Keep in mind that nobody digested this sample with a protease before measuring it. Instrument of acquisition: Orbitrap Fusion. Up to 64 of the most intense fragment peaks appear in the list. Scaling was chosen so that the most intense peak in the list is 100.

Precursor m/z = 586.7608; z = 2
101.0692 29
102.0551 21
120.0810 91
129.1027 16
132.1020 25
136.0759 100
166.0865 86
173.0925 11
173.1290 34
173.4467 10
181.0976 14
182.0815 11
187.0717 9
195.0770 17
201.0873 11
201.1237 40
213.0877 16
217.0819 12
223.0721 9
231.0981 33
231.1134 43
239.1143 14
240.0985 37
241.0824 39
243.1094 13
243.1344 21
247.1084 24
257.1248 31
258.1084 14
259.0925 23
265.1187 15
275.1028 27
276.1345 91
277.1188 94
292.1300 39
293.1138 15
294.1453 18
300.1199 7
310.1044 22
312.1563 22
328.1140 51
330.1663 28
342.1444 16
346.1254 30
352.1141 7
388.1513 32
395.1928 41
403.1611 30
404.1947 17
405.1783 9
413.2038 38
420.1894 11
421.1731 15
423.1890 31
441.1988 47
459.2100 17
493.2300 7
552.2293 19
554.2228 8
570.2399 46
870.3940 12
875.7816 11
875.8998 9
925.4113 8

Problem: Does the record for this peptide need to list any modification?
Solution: No, none to report.

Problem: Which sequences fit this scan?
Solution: EESLEYQQF, confident, 99%

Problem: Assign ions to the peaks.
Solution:
mz,ion
136.0759,Imm-Y
277.1188,y2-NH3
276.1345,y2-H2O
120.0810,Imm-F
166.0865,y1
328.1140,b3-H2O
441.1988,b4-H2O
570.2399,b5-H2O
201.1237,internal SL
241.0824,b2-H2O
292.1300,internal YQ
173.1290,internal SL-CO
231.0981,a2
257.1248,internal QQ
403.1611,internal EYQ-H2O
346.1254,b3
330.1663,internal ESL
275.1028,internal EY-H2O
259.0925,b2
312.1563,internal ESL-H2O
102.0551,a1
243.1344,internal LE
294.1453,y2
404.1947,y3-H2O
459.2100,b4
293.1138,internal EY
265.1187,internal EY-CO
421.1731,internal EYQ
217.0819,internal ES
420.1894,internal YQQ
405.1783,y3-NH3
493.2300,internal SLEY

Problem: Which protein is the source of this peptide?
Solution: Spectrin alpha chain, non-erythrocytic 1 (SPTAN1, Q13813), residues 1867 to 1875.